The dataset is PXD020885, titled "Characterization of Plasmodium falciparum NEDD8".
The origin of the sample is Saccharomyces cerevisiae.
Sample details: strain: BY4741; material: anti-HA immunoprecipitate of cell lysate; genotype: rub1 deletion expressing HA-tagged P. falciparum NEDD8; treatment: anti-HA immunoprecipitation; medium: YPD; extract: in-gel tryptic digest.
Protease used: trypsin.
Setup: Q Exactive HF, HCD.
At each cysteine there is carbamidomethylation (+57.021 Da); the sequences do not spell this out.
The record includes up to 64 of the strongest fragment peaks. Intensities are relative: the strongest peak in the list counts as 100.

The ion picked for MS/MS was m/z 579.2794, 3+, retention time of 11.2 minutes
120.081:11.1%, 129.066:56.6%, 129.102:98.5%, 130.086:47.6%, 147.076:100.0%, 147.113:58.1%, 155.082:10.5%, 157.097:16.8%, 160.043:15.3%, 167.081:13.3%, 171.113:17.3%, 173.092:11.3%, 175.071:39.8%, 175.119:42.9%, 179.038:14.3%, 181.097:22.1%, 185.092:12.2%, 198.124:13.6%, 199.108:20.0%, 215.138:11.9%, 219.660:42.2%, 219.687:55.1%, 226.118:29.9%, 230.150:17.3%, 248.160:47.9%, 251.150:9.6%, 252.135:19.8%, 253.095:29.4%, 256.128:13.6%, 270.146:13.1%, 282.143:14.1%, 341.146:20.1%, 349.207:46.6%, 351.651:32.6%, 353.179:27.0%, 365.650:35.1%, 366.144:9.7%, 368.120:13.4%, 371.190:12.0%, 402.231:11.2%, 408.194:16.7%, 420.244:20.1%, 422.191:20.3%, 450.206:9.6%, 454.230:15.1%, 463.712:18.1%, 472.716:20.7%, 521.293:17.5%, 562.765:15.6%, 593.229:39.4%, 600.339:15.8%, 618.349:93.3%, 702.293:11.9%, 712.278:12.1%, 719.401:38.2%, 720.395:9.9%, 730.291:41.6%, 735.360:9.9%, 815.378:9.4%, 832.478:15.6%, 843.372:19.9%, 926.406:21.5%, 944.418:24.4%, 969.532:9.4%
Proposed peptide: SSPQDHDHLTPTATTK
Conf.: 0.99
Mods: none
Precursor error: -0.5 ppm
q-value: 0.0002
Protein match: Oxysterol-binding protein homolog 3 (OSH3, P38713)
Order taken from the database: P3-D7, L9-T10
Assignments: [(129.102, "y1-H2O"), (130.086, "y1-NH3"), (147.076, "a2"), (147.113, "y1"), (175.071, "b2"), (230.150, "y2-H2O"), (248.160, "y2"), (252.135, "internal-PTA-H2O"), (270.146, "internal-PTA"), (341.146, "internal-PQD"), (349.207, "y3"), (368.120, "internal-DHD"), (371.190, "internal-TPTA"), (402.231, "y4-H2O"), (420.244, "y4"), (521.293, "y5"), (593.229, "internal-PQDHD"), (600.339, "y6-H2O"), (618.349, "y6"), (730.291, "internal-PQDHDH"), (832.478, "y8"), (969.532, "y9")]